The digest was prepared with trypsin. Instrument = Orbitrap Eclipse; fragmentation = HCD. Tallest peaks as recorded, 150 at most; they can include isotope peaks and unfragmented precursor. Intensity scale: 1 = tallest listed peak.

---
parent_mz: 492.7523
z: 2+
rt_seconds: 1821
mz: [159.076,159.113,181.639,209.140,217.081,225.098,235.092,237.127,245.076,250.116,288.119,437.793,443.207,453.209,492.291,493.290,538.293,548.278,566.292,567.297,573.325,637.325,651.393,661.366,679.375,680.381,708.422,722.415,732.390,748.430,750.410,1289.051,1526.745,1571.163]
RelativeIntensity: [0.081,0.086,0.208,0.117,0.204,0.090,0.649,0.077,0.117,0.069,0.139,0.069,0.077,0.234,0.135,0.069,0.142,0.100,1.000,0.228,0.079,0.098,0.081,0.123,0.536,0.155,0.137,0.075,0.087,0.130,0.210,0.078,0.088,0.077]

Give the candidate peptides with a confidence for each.
HSIDLIASE
Estimated confidence: confident

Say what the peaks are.
159.076,int. AS
217.081,y(2)-H2O
225.098,b(2)
235.092,y(2)
288.119,y(3)-H2O
453.209,b(4)
538.293,a(5)
548.278,b(5)-H2O
566.292,b(5)
567.297,b(5) M+1
661.366,b(6)-H2O
679.375,b(6)
680.381,b(6) M+1
722.415,a(7)
750.410,b(7)

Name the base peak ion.
Peak at m/z 566.292, assigned b(5): the first 5 residues (HSIDL), charge 1+.

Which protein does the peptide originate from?
Serine hydroxymethyltransferase, cytosolic (SHM2, P37291), residues 37 to 45.

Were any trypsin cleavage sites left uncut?
Missed cleavages: none.